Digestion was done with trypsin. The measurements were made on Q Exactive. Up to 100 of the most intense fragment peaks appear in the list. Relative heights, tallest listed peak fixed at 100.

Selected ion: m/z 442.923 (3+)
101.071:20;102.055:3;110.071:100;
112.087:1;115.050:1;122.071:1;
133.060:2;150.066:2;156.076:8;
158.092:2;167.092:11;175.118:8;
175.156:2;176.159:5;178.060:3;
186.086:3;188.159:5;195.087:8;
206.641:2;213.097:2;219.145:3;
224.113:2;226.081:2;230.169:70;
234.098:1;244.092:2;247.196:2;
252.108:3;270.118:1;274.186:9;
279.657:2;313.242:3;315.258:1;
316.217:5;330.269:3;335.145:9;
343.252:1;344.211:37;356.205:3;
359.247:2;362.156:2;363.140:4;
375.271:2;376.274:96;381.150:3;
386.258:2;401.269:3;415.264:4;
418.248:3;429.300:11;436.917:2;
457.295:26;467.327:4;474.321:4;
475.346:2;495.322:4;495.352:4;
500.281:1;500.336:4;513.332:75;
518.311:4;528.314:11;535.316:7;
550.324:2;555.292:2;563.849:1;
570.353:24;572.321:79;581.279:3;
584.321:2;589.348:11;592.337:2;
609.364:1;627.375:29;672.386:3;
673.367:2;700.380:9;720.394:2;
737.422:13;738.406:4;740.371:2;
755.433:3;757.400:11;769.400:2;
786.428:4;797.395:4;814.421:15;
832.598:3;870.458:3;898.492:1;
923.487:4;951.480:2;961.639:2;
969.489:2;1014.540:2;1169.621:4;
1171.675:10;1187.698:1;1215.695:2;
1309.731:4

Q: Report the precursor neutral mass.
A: 1325.747 Da, found by subtracting 1.00728 from the m/z and multiplying the difference by 3.

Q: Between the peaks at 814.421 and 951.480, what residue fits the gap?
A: Gap: 137.059 | Match: histidine (H) | Residue mass: 137.059

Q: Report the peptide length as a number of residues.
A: Its length is 8 residues.

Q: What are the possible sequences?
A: [TMT6plex]-NLN[Deamidated]QGGHK[TMT6plex]
Confidence: secure

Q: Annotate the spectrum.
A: 101.071: imm(Q); 110.071: imm(H); 115.050: int GG; 158.092: int QG-28; 167.092: int GH-28; 186.086: int QG; 195.087: int GH; 230.169: intact tag; 244.092: int N[Deamidated]Q; 252.108: int GGH; 316.217: a1; 344.211: b1; 359.247: y1-17; 376.274: y1; 429.300: a2; 436.917: precursor-18^3; 457.295: b2; 495.322: y2-18; 513.332: y2; 555.292: b3-17; 570.353: y3; 572.321: b3; 609.364: y4-18; 627.375: y4; 672.386: a4; 700.380: b4; 738.406: y5-17; 740.371: b5-17; 755.433: y5; 757.400: b5; 786.428: a6; 797.395: b6-17; 814.421: b6; 870.458: y6; 923.487: a7; 951.480: b7

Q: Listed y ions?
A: y1, y2, y3, y4, y5 and y6.